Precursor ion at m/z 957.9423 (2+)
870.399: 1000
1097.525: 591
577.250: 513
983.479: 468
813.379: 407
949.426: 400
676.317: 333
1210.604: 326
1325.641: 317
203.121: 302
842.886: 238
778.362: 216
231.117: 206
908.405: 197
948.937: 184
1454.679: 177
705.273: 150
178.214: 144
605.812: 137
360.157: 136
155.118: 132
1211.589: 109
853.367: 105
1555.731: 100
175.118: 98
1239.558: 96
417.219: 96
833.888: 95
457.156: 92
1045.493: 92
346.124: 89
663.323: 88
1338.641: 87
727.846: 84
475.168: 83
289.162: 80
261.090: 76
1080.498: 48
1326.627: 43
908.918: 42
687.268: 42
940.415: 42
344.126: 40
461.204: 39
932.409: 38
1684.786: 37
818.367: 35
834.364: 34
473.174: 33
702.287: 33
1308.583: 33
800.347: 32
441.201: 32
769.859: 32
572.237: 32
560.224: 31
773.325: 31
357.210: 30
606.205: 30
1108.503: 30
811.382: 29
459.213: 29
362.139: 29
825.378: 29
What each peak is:
175.118 y1
203.121 a2
231.117 b2
261.090 internal ME
289.162 y2
344.126 internal MET-H2O
346.124 internal TED
360.157 b3
362.139 internal MET
417.219 y3
459.213 internal TEDL
461.204 b4
475.168 internal ETED
560.224 y4-NH3
572.237 b5-H2O
577.250 y4
605.812 y10++
663.323 y11++
676.317 y5
687.268 b6-H2O
705.273 b6
727.846 y12++
769.859 y13-NH3++
778.362 y13++
800.347 b7-H2O
813.379 y6
818.367 b7
833.888 y14-H2O++
834.364 y14-NH3++
842.886 y14++
853.367 y7-NH3
870.399 y7
908.405 y15++
908.918 y15++ M+1
932.409 b8
948.937 precursor-H2O++
949.426 precursor-NH3++
983.479 y8
1045.493 b9
1080.498 y9-NH3
1097.525 y9
1210.604 y10
1211.589 y10 M+1
1239.558 b11
1308.583 y11-NH3
1325.641 y11
1326.627 y11 M+1
1338.641 b12
1454.679 y12
1555.731 y13
1684.786 y14
Sequence: VMETEDLNLGHVC(+57.02)QNR
Posterior probability: 0.99
Mods: carbamidomethylation on C13; Calculated monoisotopic mass: 1913.8724 Da; Explained intensity: 92%; Bonds covered: 15 of 15; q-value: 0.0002; Neutral mass: 1913.870 Da

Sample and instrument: Recorded for this sample: run type: standard; material: synthetic tryptic peptide pool. Acquisition details: instrument Orbitrap Fusion ETD, fragmentation HCD. Origin: chemical peptide synthesis.